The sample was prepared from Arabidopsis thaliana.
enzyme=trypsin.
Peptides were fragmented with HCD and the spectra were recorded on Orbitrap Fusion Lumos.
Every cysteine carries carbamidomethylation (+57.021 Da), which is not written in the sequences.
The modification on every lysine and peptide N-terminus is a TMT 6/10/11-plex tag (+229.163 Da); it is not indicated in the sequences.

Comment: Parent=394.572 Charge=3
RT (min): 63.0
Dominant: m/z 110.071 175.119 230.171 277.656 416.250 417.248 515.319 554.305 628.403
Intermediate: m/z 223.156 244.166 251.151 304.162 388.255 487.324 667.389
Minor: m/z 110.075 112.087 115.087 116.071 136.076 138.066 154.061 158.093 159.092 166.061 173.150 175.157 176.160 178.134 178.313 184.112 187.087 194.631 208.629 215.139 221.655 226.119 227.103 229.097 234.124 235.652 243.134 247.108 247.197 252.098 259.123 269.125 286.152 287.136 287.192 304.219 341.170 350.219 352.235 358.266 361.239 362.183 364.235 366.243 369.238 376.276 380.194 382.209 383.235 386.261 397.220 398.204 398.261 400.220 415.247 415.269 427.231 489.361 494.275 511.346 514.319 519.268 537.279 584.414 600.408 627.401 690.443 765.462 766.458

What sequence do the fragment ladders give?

Neutral precursor mass: 1180.694 Da, from m/z 394.572 at charge 3+.

y ions, from the C-terminus, starting at water plus a proton (19.018):
y1 175.119: +156.101 = R
y2 304.162: +129.043 = E
y3 417.248: +113.086 = L/I
y4 554.305: +137.057 = H
y5 667.389: +113.084 = L/I
y6 766.458: +99.069 = V
Last y ion to whole peptide (MH+): 415.24 = W with the terminal +229.16

The b ladder begins at 1.007 (a proton) and is read from the N-terminus:
b1 416.250: +415.243 = W with the terminal +229.16
b2 515.319: +99.069 = V
b3 628.403: +113.084 = L/I
b4 765.462: +137.059 = H
Step from the final b ion to the whole peptide (MH+ - H2O): 398.23 = an unresolved gap

Spectrum assigned to WVIHIER (calc. 1180.692 Da). The steps do not tell L from I, so the letters chosen there are not shown by the ladders.

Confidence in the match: 99%
Annotation:
* 515.319 = b2
* 416.250 = b1
* 110.071 = imm H
* 417.248 = y3
* 554.305 = y4
* 175.119 = y1
* 628.403 = b3
* 230.171 = intact tag
* 277.656 = y4 2+
* 304.162 = y2
* 223.156 = int(IH-CO)
* 251.151 = int(IH)
* 388.255 = a1
* 487.324 = a2
* 667.389 = y5
* 537.279 = y4-NH3
* 287.136 = y2-NH3
* 766.458 = y6
* 243.134 = int(IE)
* 600.408 = a3
* 215.139 = int(IE-CO)
* 362.183 = int(HIE-H2O)
* 400.220 = y3-NH3
* 158.093 = y1-NH3
* 159.092 = imm W
* 286.152 = y2-H2O
* 383.235 = b4 2+
* 112.087 = imm R-NH3
* 364.235 = int(IHI)
* 380.194 = int(HIE)
* 765.462 = b4
* 350.219 = int(VIH)